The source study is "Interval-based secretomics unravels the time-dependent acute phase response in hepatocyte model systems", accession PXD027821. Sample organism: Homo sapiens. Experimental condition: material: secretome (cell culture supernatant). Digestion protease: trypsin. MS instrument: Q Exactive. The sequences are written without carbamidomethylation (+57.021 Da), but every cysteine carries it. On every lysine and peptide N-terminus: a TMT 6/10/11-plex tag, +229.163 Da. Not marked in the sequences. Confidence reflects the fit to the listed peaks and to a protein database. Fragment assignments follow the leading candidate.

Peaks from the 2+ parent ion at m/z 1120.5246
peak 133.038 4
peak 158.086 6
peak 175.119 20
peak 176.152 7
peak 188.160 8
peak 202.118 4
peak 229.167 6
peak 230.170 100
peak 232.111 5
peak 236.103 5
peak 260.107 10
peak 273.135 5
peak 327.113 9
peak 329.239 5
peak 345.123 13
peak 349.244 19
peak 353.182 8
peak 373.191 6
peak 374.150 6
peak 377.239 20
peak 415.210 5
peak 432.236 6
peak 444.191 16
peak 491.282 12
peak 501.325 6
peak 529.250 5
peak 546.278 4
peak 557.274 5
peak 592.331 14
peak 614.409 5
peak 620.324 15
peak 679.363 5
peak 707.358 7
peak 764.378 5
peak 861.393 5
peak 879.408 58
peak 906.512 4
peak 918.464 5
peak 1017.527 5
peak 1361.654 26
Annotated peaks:
y(1) 175.119
y(3) 432.236
y(4) 546.278
y(7) 918.464
y(8) 1017.527
y(11) 1361.654
b(1) 377.239
b(2) 491.282
b(3) 620.324
b(4) 707.358
b(5) 764.378
b(6) 879.408
y(3)-NH3 415.210
y(4)-NH3 529.250
b(6)-H2O 861.393
a(1) 349.244
a(3) 592.331
a(4) 679.363
int. CV-CO 232.111
int. CV 260.107
int. PSC-H2O 327.113
int. PSC 345.123
int. CVI 373.191
int. MQN 374.150
int. PSCV 444.191
int. PSCVI 557.274
whole tag 230.170
What it could be:
1. FNESGDPSCVIMQNWAR [0.99]
Modifications: only the fixed ones
Molecular formula: C93[13C]4H147N26[15N]O30S2
Calculated mass: 2239.0353 Da
Matched intensity: 84%
Taxon: Homo sapiens
Neutral mass: 2239.035 Da
Order taken from the database: P7-C9, I11-Q13, W15-A16